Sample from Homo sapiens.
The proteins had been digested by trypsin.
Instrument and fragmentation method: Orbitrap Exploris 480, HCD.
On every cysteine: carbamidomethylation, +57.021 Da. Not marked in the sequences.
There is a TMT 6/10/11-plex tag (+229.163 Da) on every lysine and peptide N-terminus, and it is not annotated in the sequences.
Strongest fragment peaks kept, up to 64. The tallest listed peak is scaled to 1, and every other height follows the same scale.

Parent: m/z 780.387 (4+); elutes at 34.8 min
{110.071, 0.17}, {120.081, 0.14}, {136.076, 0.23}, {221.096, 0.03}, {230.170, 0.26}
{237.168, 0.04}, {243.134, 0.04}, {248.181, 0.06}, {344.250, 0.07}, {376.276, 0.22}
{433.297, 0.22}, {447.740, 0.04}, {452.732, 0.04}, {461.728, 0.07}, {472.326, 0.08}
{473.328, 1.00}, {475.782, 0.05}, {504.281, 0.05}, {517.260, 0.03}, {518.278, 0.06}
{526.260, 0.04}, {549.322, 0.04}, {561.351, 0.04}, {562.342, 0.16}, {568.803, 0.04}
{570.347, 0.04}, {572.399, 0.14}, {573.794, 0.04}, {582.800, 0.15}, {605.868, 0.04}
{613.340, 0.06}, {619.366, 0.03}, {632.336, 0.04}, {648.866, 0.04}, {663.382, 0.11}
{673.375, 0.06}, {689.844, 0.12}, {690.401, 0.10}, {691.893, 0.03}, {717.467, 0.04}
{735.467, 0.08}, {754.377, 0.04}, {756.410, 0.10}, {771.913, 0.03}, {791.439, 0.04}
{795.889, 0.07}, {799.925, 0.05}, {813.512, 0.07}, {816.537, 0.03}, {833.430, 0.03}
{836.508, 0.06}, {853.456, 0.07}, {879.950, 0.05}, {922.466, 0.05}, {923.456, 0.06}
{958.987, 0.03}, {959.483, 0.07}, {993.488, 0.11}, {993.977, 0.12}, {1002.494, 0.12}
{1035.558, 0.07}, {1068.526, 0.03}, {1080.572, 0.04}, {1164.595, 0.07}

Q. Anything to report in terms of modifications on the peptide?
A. Negative.

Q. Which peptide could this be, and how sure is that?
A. ELFYKADGESCSASMMYQEGK
Confidence: high

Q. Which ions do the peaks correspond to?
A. y1+ at 376.276, y2+ at 433.297, y3+ at 562.342, y4+ at 690.401, y5+ at 853.456, b3+ at 619.366, b5++ at 570.347, b6++ at 605.868, b7++ at 663.382, b8++ at 691.893, b9++ at 756.410, b10++ at 799.925, b11++ at 879.950, b12++ at 923.456, b13++ at 958.987, b14++ at 1002.494, y4-NH3+ at 673.375, b5-H2O++ at 561.351, b14-H2O++ at 993.488, b14-NH3++ at 993.977, Imm-F at 120.081, Imm-Y at 136.076, intact tag at 230.170, b13++ isotope at 959.483

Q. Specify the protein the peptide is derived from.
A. Antithrombin-III (SERPINC1, P01008), residues 269 to 289.

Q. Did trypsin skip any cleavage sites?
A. 1 missed: after K5.

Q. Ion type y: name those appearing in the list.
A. y1, y2, y3, y4 and y5.